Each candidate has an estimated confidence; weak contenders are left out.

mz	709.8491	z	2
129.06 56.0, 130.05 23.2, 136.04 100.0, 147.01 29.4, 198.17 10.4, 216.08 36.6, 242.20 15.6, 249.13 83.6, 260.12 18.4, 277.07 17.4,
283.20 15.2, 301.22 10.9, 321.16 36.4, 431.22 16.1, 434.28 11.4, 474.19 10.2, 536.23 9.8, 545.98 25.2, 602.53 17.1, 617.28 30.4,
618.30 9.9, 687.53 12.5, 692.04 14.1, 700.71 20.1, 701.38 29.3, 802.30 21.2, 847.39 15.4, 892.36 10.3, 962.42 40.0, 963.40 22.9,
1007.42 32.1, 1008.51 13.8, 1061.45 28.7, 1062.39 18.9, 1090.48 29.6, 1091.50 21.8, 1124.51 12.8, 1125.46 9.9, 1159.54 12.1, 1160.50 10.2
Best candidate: GGTLKDDDWGNLK
Confidence: 99%
PTMs: none; Formula: C61H95N17O22; Calculated mass: 1417.6838 Da; Mass error: -0.1 ppm; Intensity explained: 49%; Backbone bonds with an ion: 8 of 12; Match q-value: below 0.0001; Observed mass: 1417.684 Da; Order not shown by the fragments: G1-T3, G10-N11
Ion assignments: 129.06 [y1-H2O] | 147.01 [y1] | 198.17 [b3-H2O] | 216.08 [b3] | 242.20 [y2-H2O] | 260.12 [y2] | 301.22 [a4] | 431.22 [y4] | 545.98 [y9 2+] | 602.53 [y10 2+] | 617.28 [y5] | 618.30 [y5 isotope] | 700.71 [precursor-H2O 2+] | 802.30 [b8] | 847.39 [y7] | 962.42 [y8] | 963.40 [y8 isotope] | 1090.48 [y9] | 1091.50 [y9 isotope] | 1159.54 [b11] | 1160.50 [b11 isotope]

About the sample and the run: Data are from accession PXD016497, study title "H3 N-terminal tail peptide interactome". The biological material was derived from Xenopus laevis. Experimental condition: material: egg extract; extract: biotinylated H3.3 N-terminal tail peptide pull-down, streptavidin beads. Digestion of the proteins employed trypsin. Mass spectrometer: Orbitrap Fusion. Fragmentation method: HCD. MS2 resolution: low (0.5 m/z tolerance).